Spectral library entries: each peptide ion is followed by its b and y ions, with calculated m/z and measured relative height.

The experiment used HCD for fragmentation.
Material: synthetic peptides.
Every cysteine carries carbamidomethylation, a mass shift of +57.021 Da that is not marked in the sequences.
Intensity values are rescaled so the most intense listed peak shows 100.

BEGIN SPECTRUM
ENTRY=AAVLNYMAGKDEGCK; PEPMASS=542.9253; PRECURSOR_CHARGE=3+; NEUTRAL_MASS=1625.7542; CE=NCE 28
(143.081 | 20) (b2)
(147.113 | 21) (y1)
(242.150 | 17) (b3)
(355.234 | 2) (b4)
(364.165 | 4) (y3)
(432.698 | 6) (y8++)
(469.277 | 6) (b5)
(493.208 | 7) (y4)
(498.218 | 7) (y9++)
(579.750 | 14) (y10++)
(632.340 | 6) (b6)
(636.771 | 65) (y11++)
(693.313 | 100) (y12++)
(742.847 | 61) (y13++)
(778.366 | 12) (y14++)
(793.351 | 7) (y7)
(864.388 | 12) (y8)
(995.428 | 7) (y9)
END SPECTRUM

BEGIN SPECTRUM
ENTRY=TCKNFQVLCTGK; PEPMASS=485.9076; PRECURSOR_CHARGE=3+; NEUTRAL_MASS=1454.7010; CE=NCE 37
(147.113 | 29) (y1)
(204.134 | 50) (y2)
(233.110 | 2) (y4++)
(252.615 | 2) (b4++)
(262.086 | 35) (b2)
(289.652 | 4) (y5++)
(305.182 | 83) (y3)
(326.150 | 9) (b5++)
(390.179 | 16) (b6++)
(439.713 | 2) (b7++)
(465.213 | 100) (y4)
(504.223 | 22) (b4)
(578.297 | 97) (y5)
(597.819 | 3) (y10++)
(651.292 | 12) (b5)
(677.365 | 49) (y6)
(677.834 | 1) (y11++)
(779.350 | 8) (b6)
(805.424 | 5) (y7)
(878.419 | 1) (b7)
(952.492 | 7) (y8)
(1066.535 | 8) (y9)
END SPECTRUM

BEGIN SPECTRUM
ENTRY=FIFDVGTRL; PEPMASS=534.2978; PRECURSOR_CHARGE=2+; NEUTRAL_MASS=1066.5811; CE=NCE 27
(132.102 | 1) (y1)
(261.160 | 29) (b2)
(273.174 | 1) (y5++)
(288.203 | 1) (y2)
(389.251 | 2) (y3)
(404.222 | 3) (y7++)
(408.228 | 2) (b3)
(446.272 | 22) (y4)
(460.764 | 1) (y8++)
(468.751 | 1) (b8++)
(523.255 | 4) (b4)
(545.341 | 24) (y5)
(622.324 | 1) (b5)
(660.367 | 24) (y6)
(807.436 | 100) (y7)
(920.520 | 4) (y8)
(936.494 | 1) (b8)
END SPECTRUM

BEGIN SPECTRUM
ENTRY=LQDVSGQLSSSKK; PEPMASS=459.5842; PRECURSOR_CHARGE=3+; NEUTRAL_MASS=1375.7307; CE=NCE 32
(147.113 | 13) (y1)
(242.150 | 27) (b2)
(268.656 | 9) (y5++)
(275.208 | 10) (y2)
(325.198 | 5) (y6++)
(357.177 | 22) (b3)
(362.240 | 9) (y3)
(417.738 | 10) (y8++)
(449.272 | 31) (y4)
(456.245 | 12) (b4)
(461.254 | 34) (y9++)
(510.788 | 12) (y10++)
(536.304 | 100) (y5)
(543.277 | 7) (b5)
(568.301 | 30) (y11++)
(600.299 | 12) (b6)
(615.820 | 2) (b12++)
(632.331 | 8) (y12++)
(649.388 | 55) (y6)
(728.357 | 9) (b7)
(777.446 | 8) (y7)
(834.468 | 28) (y8)
(921.500 | 73) (y9)
(1020.568 | 6) (y10)
END SPECTRUM

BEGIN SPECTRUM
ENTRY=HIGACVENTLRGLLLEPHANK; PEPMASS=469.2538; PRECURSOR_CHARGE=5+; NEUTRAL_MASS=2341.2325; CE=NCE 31
(147.113 | 10) (y1)
(251.150 | 44) (b2)
(261.156 | 17) (y2)
(270.123 | 9) (b5++)
(283.656 | 41) (y5++)
(308.172 | 21) (b3)
(332.193 | 25) (y3)
(379.209 | 58) (b4)
(404.719 | 3) (y7++)
(454.273 | 1) (y12+++)
(461.261 | 3) (y8++)
(469.252 | 86) (y4)
(487.956 | 2) (y13+++)
(525.970 | 4) (y14+++)
(539.240 | 75) (b5)
(566.305 | 100) (y5)
(624.365 | 2) (y11++)
(638.308 | 14) (b6)
(680.907 | 5) (y12++)
(695.347 | 13) (y6)
(731.430 | 7) (y13++)
(788.452 | 12) (y14++)
(808.431 | 20) (y7)
(852.973 | 7) (y15++)
(921.515 | 5) (y8)
END SPECTRUM

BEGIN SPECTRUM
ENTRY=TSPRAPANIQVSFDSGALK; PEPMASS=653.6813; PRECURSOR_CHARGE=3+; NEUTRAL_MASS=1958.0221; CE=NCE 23
(147.113 | 3) (y1)
(189.087 | 10) (b2)
(260.197 | 2) (y2)
(331.234 | 1) (y3)
(388.255 | 2) (y4)
(398.209 | 15) (b8++)
(412.711 | 2) (y8++)
(454.751 | 36) (b9++)
(462.245 | 8) (y9++)
(475.287 | 5) (y5)
(513.278 | 3) (b5)
(518.780 | 74) (b10++)
(526.275 | 12) (y10++)
(568.315 | 41) (b11++)
(582.817 | 10) (y11++)
(590.314 | 10) (y6)
(610.331 | 1) (b6)
(611.831 | 10) (b12++)
(681.368 | 5) (b7)
(685.365 | 1) (b13++)
(723.883 | 1) (y14++)
(737.383 | 27) (y7)
(742.878 | 1) (b14++)
(759.402 | 1) (y15++)
(786.394 | 1) (b15++)
(795.411 | 44) (b8)
(814.905 | 2) (b16++)
(824.415 | 100) (y8)
(850.424 | 3) (b17++)
(885.979 | 19) (y17++)
(906.966 | 2) (b18++)
(908.495 | 26) (b9)
(923.483 | 76) (y9)
(929.495 | 1) (y18++)
(1036.553 | 11) (b10)
(1051.542 | 31) (y10)
(1135.622 | 1) (b11)
(1164.626 | 2) (y11)
END SPECTRUM

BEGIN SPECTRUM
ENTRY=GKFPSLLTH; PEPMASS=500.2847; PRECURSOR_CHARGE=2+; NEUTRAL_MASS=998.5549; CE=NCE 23
(156.077 | 11) (y1)
(186.124 | 52) (b2)
(257.124 | 6) (y2)
(333.192 | 41) (b3)
(334.192 | 8) (y6++)
(370.208 | 3) (y3)
(407.727 | 14) (y7++)
(430.245 | 1) (b4)
(471.774 | 2) (y8++)
(570.325 | 5) (y5)
(630.361 | 1) (b6)
(667.377 | 100) (y6)
(743.445 | 3) (b7)
(814.446 | 57) (y7)
(844.493 | 6) (b8)
END SPECTRUM

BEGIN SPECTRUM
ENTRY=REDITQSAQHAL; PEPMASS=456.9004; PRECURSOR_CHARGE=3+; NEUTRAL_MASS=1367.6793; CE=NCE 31
(132.102 | 6) (y1)
(308.158 | 8) (b5++)
(340.198 | 28) (y3)
(401.178 | 100) (b3)
(468.257 | 5) (y4)
(514.262 | 54) (b4)
(539.294 | 8) (y5)
(615.310 | 22) (b5)
(626.326 | 22) (y6)
(743.368 | 9) (b6)
(754.384 | 5) (y7)
END SPECTRUM

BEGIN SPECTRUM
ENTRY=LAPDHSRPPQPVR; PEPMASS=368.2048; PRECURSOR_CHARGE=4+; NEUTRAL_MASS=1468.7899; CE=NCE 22
(175.119 | 4) (y1)
(185.128 | 9) (b2)
(347.206 | 1) (y6++)
(358.537 | 16) (y9+++)
(371.240 | 3) (y3)
(396.879 | 7) (y10+++)
(397.208 | 14) (b4)
(425.256 | 1) (y7++)
(429.230 | 100) (y11+++)
(452.909 | 56) (y12+++)
(468.772 | 12) (y8++)
(537.302 | 20) (y9++)
(594.815 | 17) (y10++)
(643.342 | 1) (y11++)
(693.404 | 1) (y6)
END SPECTRUM

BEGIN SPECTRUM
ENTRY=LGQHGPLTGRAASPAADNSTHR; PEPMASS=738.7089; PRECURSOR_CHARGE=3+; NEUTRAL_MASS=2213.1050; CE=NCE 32
(175.119 | 7) (y1)
(436.230 | 12) (b4)
(484.731 | 5) (y9++)
(493.252 | 10) (b5)
(614.300 | 16) (y5)
(705.845 | 4) (y14++)
(756.369 | 7) (y15++)
(800.913 | 4) (b17++)
(861.438 | 49) (y17++)
(871.402 | 4) (y8)
(889.948 | 100) (y18++)
(901.451 | 4) (b19++)
(958.478 | 20) (y19++)
(968.454 | 7) (y9)
END SPECTRUM

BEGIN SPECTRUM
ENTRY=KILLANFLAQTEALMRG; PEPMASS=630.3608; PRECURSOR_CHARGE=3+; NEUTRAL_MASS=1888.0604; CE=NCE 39
(242.186 | 21) (b2)
(355.270 | 17) (b3)
(363.181 | 31) (y3)
(476.265 | 40) (y4)
(547.302 | 97) (y5)
(653.434 | 42) (b6)
(676.345 | 87) (y6)
(777.392 | 100) (y7)
(800.503 | 62) (b7)
(905.451 | 41) (y8)
(913.587 | 25) (b8)
(976.488 | 57) (y9)
END SPECTRUM

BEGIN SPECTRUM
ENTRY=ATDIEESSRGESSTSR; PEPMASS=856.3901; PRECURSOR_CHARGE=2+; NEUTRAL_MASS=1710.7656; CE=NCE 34
(173.092 | 4) (b2)
(175.119 | 14) (y1)
(262.151 | 3) (y2)
(288.119 | 23) (b3)
(363.199 | 4) (y3)
(401.203 | 4) (b4)
(440.218 | 3) (y8++)
(483.734 | 4) (y9++)
(527.250 | 19) (y10++)
(530.246 | 4) (b5)
(537.263 | 18) (y5)
(591.771 | 23) (y11++)
(666.305 | 3) (y6)
(712.834 | 100) (y13++)
(723.327 | 14) (y7)
(770.348 | 4) (y14++)
(989.453 | 4) (b9)
(1175.517 | 8) (b11)
(1262.550 | 4) (b12)
(1537.661 | 7) (b15)
END SPECTRUM